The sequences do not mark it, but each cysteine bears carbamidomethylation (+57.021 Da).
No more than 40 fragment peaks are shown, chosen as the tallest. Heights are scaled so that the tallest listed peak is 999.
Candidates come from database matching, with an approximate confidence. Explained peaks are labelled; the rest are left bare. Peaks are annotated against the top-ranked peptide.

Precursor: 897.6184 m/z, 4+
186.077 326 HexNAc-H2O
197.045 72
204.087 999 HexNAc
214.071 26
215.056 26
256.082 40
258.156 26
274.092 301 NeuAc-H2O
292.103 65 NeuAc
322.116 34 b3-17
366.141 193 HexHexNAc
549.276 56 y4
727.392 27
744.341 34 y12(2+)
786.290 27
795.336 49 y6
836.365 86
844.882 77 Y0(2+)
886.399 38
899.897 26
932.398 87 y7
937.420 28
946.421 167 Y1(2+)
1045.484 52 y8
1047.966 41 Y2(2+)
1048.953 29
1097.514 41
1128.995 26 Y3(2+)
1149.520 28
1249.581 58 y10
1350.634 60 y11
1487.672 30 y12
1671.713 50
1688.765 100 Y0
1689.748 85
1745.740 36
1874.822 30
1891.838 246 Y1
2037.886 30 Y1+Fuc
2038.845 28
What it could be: {"SN[+1897.6821]HTGFLHMDCEIK with an M+1 precursor": "90%"}
Elemental formula: C144H228N26O75S2; Calculated monoisotopic mass: 3585.4268 Da; Intensity explained: 80%; Bonds covered: 7 of 13; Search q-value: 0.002; Organism: Homo sapiens

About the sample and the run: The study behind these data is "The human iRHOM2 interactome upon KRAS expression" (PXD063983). Sample origin: Homo sapiens. Conditions of this sample: material: cells (anti-HA immunoprecipitate); genotype: HA-iRhom2 wild type; treatment: KRAS G12V expression; medium: DMEM high glucose with 10% FBS; extract: anti-HA pull-down, on-bead tryptic digest. Protease used: trypsin. Instrument used: Q Exactive. Fragmentation used: HCD.